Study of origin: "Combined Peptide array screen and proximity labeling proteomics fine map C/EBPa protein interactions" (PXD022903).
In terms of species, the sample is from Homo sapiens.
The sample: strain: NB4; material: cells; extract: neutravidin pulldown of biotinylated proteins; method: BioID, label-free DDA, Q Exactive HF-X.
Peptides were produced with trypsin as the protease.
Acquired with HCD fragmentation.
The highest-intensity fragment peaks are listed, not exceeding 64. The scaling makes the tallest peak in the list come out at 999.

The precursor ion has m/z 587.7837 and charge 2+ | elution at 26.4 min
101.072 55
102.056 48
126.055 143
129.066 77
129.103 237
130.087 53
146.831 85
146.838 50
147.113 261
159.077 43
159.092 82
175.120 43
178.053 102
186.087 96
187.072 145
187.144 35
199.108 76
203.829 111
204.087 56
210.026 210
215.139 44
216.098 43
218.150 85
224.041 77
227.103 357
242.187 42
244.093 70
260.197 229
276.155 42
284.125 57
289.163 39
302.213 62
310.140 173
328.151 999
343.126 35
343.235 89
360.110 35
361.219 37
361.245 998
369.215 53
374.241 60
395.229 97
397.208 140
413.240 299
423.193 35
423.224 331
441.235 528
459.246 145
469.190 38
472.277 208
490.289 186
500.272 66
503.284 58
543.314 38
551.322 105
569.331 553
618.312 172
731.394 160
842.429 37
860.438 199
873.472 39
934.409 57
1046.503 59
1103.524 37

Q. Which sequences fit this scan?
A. AGGEELDEGVAK
Assignment confidence: very strong

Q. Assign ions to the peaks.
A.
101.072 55 a2
102.056 48 imm. E
126.055 143 ?
129.066 77 b2
129.103 237 y1-H2O
130.087 53 y1-NH3
146.831 85 ?
146.838 50 ?
147.113 261 y1
159.077 43 ?
159.092 82 ?
175.120 43 ?
178.053 102 ?
186.087 96 b3
187.072 145 ?
187.144 35 ?
199.108 76 ?
203.829 111 ?
204.087 56 ?
210.026 210 ?
215.139 44 ?
216.098 43 ?
218.150 85 y2
224.041 77 ?
227.103 357 ?
242.187 42 ?
244.093 70 ?
260.197 229 ?
276.155 42 ?
284.125 57 ?
289.163 39 ?
302.213 62 ?
310.140 173 ?
328.151 999 ?
343.126 35 ?
343.235 89 ?
360.110 35 ?
361.219 37 ?
361.245 998 ?
369.215 53 ?
374.241 60 y4
395.229 97 ?
397.208 140 ?
413.240 299 ?
423.193 35 ?
423.224 331 ?
441.235 528 ?
459.246 145 ?
469.190 38 ?
472.277 208 ?
490.289 186 ?
500.272 66 ?
503.284 58 y5
543.314 38 ?
551.322 105 ?
569.331 553 ?
618.312 172 y6
731.394 160 y7
842.429 37 y8-H2O
860.438 199 y8
873.472 39 ?
934.409 57 ?
1046.503 59 y10
1103.524 37 y11